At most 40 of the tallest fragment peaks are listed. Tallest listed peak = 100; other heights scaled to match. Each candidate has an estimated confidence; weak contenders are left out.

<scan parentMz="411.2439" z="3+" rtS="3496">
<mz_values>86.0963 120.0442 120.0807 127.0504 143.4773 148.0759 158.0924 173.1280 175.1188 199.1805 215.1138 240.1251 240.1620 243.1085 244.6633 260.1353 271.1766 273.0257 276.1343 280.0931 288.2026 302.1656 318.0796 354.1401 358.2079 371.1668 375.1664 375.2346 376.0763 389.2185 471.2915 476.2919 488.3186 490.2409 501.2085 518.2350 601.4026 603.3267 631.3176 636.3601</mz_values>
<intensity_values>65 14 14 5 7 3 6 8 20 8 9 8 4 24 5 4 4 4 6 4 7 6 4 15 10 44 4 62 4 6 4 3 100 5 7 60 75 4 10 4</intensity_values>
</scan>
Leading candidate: (cam)-NAQFIIISLR
Confidence: 70%
Alternatives: none
Neutral mass: 1230.710 Da
Marked peaks:
m/z 175.1188: y1
m/z 288.2026: y2
m/z 375.2346: y3
m/z 488.3186: y4
m/z 244.6633: y4 2+
m/z 601.4026: y5
m/z 243.1085: b2
m/z 371.1668: b3
m/z 518.2350: b4
m/z 631.3176: b5
m/z 158.0924: y1-NH3
m/z 271.1766: y2-NH3
m/z 358.2079: y3-NH3
m/z 471.2915: y4-NH3
m/z 354.1401: b3-NH3
m/z 501.2085: b4-NH3
m/z 215.1138: a2
m/z 490.2409: a4
m/z 603.3267: a5
m/z 276.1343: internal-QF
m/z 389.2185: internal-QFI
m/z 86.0963: imm. L/I
m/z 120.0807: imm. F

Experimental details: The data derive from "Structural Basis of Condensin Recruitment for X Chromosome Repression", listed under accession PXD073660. Species of origin: Caenorhabditis elegans. Protease: trypsin. Run on Orbitrap Ascend.